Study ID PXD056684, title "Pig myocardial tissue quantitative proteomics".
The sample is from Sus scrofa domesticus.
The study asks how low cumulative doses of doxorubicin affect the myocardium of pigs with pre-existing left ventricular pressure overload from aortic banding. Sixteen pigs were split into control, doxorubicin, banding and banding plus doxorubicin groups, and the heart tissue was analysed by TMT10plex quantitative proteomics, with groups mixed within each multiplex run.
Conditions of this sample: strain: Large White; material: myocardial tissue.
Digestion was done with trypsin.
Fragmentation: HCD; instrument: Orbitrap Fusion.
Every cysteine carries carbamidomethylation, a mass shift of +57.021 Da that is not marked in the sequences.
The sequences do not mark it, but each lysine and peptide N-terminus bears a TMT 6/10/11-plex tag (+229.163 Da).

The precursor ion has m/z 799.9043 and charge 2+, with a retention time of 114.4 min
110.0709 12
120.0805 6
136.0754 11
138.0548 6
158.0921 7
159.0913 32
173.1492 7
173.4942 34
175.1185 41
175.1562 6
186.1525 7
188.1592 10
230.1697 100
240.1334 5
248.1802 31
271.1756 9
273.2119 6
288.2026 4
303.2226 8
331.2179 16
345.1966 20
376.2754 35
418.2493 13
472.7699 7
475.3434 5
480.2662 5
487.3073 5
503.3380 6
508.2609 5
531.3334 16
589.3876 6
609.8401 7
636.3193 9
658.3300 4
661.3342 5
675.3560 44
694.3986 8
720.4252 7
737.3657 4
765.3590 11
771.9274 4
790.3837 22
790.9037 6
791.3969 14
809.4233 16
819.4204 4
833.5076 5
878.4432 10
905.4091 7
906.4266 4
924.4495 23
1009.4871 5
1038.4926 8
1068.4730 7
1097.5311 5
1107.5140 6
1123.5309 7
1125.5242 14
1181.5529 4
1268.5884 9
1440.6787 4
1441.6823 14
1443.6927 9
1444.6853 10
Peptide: TSLYDDNSWIR
ID confidence: high
Formula: C68[13C]4H108N17[15N]O23
Calculated monoisotopic mass: 1597.7939 Da
Mass error: +0.1 ppm
Matched intensity: 58%
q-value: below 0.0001
Observed mass: 1597.794 Da
Fragment matches: 175.1185: y1; 288.2026: y2; 675.3560: y5; 790.3837: y6; 905.4091: y7; 1068.4730: y8; 1181.5529: y9; 1268.5884: y10; 331.2179: b1; 418.2493: b2; 531.3334: b3; 694.3986: b4; 809.4233: b5; 924.4495: b6; 1038.4926: b7; 1125.5242: b8; 158.0921: y1-NH3; 271.1756: y2-NH3; 658.3300: y5-NH3; 1107.5140: b8-H2O; 303.2226: a1; 503.3380: a3; 1097.5311: a8; 790.9037: precursor-H2O²⁺; 791.3969: precursor-NH3²⁺; 136.0754: imm(Y); 159.0913: imm(W); 230.1697: intact tag